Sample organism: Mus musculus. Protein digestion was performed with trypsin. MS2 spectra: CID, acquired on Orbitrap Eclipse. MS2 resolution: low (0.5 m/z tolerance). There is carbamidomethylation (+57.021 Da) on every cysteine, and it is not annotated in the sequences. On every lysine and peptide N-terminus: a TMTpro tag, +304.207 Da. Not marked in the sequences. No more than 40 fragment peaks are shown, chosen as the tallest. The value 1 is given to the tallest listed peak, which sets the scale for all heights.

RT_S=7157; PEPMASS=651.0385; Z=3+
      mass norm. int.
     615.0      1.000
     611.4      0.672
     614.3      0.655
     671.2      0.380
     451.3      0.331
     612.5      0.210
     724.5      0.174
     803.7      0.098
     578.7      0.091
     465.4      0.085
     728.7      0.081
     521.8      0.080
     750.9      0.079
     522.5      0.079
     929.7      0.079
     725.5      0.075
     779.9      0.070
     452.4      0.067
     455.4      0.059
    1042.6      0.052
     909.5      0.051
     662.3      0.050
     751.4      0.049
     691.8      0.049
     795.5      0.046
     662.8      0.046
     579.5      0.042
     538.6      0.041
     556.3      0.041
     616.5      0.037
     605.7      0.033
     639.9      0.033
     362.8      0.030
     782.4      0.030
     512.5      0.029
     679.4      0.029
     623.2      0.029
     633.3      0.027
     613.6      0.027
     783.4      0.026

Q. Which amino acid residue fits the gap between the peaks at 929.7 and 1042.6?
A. The gap is 112.9, which matches leucine or isoleucine (L/I), residue mass 113.1.

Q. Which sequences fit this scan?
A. TTAFGFLNALCK (99%)

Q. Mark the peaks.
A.
362.8 y3++
451.3 y1+
452.4 y1+ iso1
455.4 y5++
465.4 b6++
521.8 b7++
578.7 b8++
611.4 y2+
612.5 y2+ iso1
614.3 b9++ or y8++
671.2 b10++
724.5 y3+
782.4 b5+
795.5 y4+
909.5 y5+
929.7 b6+
1042.6 b7+